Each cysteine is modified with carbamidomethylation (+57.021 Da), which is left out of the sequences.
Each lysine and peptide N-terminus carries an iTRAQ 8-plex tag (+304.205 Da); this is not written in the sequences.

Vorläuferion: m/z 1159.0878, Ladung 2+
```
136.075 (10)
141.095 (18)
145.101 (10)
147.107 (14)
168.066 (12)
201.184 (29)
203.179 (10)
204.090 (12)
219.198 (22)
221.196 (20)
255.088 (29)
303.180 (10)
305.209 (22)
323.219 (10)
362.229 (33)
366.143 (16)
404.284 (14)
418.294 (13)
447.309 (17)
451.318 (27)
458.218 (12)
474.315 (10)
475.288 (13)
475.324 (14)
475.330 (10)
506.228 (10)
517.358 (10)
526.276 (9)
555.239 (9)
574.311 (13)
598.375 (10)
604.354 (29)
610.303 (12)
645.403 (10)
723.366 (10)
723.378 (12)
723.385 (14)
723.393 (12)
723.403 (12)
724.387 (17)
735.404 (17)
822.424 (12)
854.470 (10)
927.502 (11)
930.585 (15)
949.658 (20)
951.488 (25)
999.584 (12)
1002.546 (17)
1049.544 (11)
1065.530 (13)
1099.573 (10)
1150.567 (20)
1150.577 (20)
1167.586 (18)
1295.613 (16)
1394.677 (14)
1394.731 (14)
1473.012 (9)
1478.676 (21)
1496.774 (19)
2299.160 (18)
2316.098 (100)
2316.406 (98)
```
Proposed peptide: GLEMSTVQSELDLSYGQR - confident
Formula: C91[13C]7H161N26[15N]O35S
Calculated mass: 2316.1574 Da
Share of listed intensity explained: 22%
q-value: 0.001
Order not fixed by the main ion series: S9-E10, L11-D12, S14-G16, Q17-R18
Assigned peaks:
136.075: Y immonium
303.180: y2
362.229: b1
475.324: b2
506.228: y4-NH3
604.354: b3
610.303: y5
723.378: y6
735.404: b4
822.424: b5
951.488: y8
1150.577: precursor-NH3++
1167.586: y10
1295.613: y11
1394.677: y12

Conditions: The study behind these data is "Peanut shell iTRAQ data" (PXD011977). Organism: Arachis hypogaea. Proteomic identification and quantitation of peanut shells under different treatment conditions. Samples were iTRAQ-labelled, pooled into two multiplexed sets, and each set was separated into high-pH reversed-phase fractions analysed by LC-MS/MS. Recorded for this sample: run type: fraction series; material: shell; extract: high-pH reversed-phase peptide fraction; itraq channels: mixed treatment conditions. Digested with trypsin. Instrument of acquisition: TripleTOF 5600.